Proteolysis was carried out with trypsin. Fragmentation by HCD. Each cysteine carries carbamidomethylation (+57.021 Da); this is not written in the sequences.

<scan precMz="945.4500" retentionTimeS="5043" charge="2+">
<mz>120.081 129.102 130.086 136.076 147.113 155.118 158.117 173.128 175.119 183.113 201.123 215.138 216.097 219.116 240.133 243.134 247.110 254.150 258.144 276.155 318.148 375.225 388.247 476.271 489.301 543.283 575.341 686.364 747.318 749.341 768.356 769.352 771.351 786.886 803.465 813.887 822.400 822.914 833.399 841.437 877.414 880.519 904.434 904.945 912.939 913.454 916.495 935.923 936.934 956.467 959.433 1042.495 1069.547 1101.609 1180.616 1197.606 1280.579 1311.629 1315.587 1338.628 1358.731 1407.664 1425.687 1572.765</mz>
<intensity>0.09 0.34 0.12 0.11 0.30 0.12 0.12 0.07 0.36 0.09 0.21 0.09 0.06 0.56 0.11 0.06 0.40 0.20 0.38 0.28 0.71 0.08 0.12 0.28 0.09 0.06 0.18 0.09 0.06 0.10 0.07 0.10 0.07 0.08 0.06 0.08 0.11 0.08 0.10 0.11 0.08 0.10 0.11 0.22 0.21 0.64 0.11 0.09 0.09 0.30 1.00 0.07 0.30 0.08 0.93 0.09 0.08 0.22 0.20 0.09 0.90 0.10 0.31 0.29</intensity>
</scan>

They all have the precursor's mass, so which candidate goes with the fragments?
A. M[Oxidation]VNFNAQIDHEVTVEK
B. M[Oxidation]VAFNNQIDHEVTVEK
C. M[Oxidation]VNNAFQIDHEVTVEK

Answer: B

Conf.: 99%
Fragment assignments: y1 at 147.113, y2 at 276.155, y3 at 375.225, y4 at 476.271, y5 at 575.341, y7 at 841.437, y8 at 956.467, y9 at 1069.547, y10 at 1197.606, y11 at 1311.629, y12 at 1425.687, y13 at 1572.765, y13++ at 786.886, y14++ at 822.400, b2 at 247.110, b3 at 318.148, b11 at 1315.587, y1-H2O at 129.102, y1-NH3 at 130.086, y2-H2O at 258.144, y6-H2O at 686.364, y12-H2O at 1407.664, y14-NH3++ at 813.887, b2-CH4SO at 183.113, b3-CH4SO at 254.150, b13-H2O++ at 749.341, a2 at 219.116, parent-CH4SO++ at 913.454, parent-NH3++ at 936.934, int(VT-CO) at 173.128, int(VT) at 201.123, imm(F) at 120.081